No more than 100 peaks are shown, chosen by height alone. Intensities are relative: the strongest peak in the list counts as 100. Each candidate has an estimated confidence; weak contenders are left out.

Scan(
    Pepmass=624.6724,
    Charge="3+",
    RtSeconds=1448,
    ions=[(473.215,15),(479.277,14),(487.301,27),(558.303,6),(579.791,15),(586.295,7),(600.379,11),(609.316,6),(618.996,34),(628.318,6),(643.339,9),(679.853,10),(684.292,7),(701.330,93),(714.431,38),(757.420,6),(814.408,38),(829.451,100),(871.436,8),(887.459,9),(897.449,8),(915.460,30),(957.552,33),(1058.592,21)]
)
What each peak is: 487.301: y4, 600.379: y5, 714.431: y6, 829.451: y7, 957.552: y8, 479.277: y8^2, 1058.592: y9, 757.420: y13^2, 473.215: b4, 586.295: b5, 701.330: b6, 814.408: b7, 915.460: b8, 579.791: b10^2, 684.292: b6-NH3, 897.449: b8-H2O, 558.303: a5, 887.459: a8, 618.996: p-NH3^3
Call: RSDNIDLTKDNLALQR (almost certain)
Calculated monoisotopic mass: 1870.9861 Da
Intensity explained: 93%
Cleavages seen: 10 of 15
Order not fixed by the main ion series: R1-D3, A13-R16

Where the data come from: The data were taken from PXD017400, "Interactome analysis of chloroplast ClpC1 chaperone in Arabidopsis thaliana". The sample under study is from Arabidopsis thaliana. Sample details: material: rosette leaf, StrepTactin affinity eluate. The digest was prepared with trypsin. Instrument | Q Exactive.